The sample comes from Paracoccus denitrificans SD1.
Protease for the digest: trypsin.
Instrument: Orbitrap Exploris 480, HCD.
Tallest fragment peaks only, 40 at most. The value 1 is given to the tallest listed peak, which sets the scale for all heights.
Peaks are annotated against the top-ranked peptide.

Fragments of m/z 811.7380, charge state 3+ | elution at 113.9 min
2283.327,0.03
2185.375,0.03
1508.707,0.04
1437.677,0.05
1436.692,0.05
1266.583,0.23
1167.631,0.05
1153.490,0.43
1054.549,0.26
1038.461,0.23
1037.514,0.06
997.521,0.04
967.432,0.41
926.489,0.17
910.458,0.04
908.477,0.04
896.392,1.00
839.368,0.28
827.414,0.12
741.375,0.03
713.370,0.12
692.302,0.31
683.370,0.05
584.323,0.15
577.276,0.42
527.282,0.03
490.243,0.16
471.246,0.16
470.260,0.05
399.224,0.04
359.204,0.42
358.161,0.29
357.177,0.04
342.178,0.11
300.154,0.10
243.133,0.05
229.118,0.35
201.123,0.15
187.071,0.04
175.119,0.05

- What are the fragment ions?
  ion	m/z
y1	175.119
y3	359.204
y4	490.243
y5	577.276
y6	692.302
y7	839.368
y8	896.392
y9	967.432
y10	1038.461
y11	1153.490
y12	1266.583
y14	1436.692
b2	229.118
b3	358.161
b4	471.246
b5	584.323
b6	713.370
b7	827.414
b8	926.489
b9	997.521
b10	1054.549
b11	1167.631
y3-NH3	342.178
b8-H2O	908.477
b10-NH3	1037.514
a2	201.123
internal DA	187.071
internal EI	243.133
internal LDA	300.154
internal LEN	357.177
internal GILD	399.224
internal ILEN	470.260

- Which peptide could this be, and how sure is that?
  VEEILENVAGILDAAGFDSMPSR
How sure: confident, 99%
Lower-ranked matches: none in contention

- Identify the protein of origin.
  Cell division protein FtsA (ftsA, A1BAK8), residues 333 to 355.

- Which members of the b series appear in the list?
  b2, b3, b4, b5, b6, b7, b8, b9, b10 and b11.